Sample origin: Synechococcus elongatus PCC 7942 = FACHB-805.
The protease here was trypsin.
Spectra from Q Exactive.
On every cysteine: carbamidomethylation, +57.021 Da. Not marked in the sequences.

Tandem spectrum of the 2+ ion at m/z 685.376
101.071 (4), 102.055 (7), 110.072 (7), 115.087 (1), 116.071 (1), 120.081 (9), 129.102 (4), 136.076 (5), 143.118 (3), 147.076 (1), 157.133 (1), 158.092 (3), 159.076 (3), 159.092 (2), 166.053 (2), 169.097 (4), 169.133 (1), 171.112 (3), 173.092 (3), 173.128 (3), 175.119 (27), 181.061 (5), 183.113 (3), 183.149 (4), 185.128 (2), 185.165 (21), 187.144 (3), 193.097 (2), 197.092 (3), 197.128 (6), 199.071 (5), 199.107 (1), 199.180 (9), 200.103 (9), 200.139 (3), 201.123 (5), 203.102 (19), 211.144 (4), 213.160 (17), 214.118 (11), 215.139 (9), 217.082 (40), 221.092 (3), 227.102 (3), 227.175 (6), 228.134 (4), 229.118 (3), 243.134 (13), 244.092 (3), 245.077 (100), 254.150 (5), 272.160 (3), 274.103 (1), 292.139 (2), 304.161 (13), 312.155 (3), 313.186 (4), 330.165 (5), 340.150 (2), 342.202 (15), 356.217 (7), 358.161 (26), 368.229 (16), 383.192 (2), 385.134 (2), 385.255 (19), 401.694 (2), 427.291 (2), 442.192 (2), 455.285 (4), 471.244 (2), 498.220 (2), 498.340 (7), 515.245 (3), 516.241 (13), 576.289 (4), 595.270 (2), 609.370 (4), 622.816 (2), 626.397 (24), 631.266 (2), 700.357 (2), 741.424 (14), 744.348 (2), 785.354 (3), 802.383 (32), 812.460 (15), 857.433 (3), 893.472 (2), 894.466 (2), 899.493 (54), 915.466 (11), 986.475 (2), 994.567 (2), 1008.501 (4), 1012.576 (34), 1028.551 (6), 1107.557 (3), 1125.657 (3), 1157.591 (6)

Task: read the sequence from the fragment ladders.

The precursor, m/z 685.376 with charge state 2+, has neutral mass 1368.737 Da.

Start at 19.018 (water plus a proton) and follow the y series from the C-terminus:
y1 175.119: +156.101 = R
y3 385.255: +210.136 = maybe L/I + P; order not shown
y4 498.340: +113.085 = L/I
y5 626.397: +128.057 = Q
y6 741.424: +115.027 = D
y7 812.460: +71.036 = A
y8 899.493: +87.033 = S
y9 1012.576: +113.083 = L/I
y10 1125.657: +113.081 = L/I
Remainder from the last y ion to MH+: 244.09 = maybe D + E, or M(+15.99) + P; order not shown

For the b series, read from the N-terminus and start from a proton (1.007):
b2 245.077: +244.070 = maybe D + E, or M(+15.99) + P; order not shown
b3 358.161: +113.084 = L/I
b4 471.244: +113.083 = L/I

Partial sequence: <gap 244.070>LLSADQL<gap 210.136>R. Any L could be I.

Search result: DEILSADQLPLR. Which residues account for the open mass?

244.070 Da is DE, whose residues add up to 244.070.
210.136 Da is PL, whose residues add up to 210.137.
Calculated mass 1368.725 Da; observed 1368.737 Da.

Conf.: probable
Peak annotations: 245.077 [b2] | 899.493 [y8] | 217.082 [a2] | 1012.576 [y9] | 175.119 [y1] | 358.161 [b3] | 626.397 [y5] | 385.255 [y3] | 368.229 [y3-NH3] | 812.460 [y7] | 741.424 [y6] | 243.134 [EI internal] | 199.180 [IL-CO internal] | 215.139 [EI-CO internal] | 102.055 [immonium E] | 356.217 [EIL internal] | 498.340 [y4] | 227.175 [IL internal] | 201.123 [LS internal] | 254.150 [LSA-H2O internal] | 330.165 [a3] | 211.144 [LP internal] | 183.149 [LP-CO internal] | 101.071 [immonium Q] | 609.370 [y5-NH3] | 159.076 [SA internal] | 158.092 [y1-NH3] | 173.128 [LS-CO internal] | 244.092 [DQ internal] | 272.160 [LSA internal] | 1125.657 [y10] | 183.113 [LS-H2O internal] | 340.150 [b3-H2O] | 994.567 [y9-H2O] | 471.244 [b4] | 274.103 [SAD internal]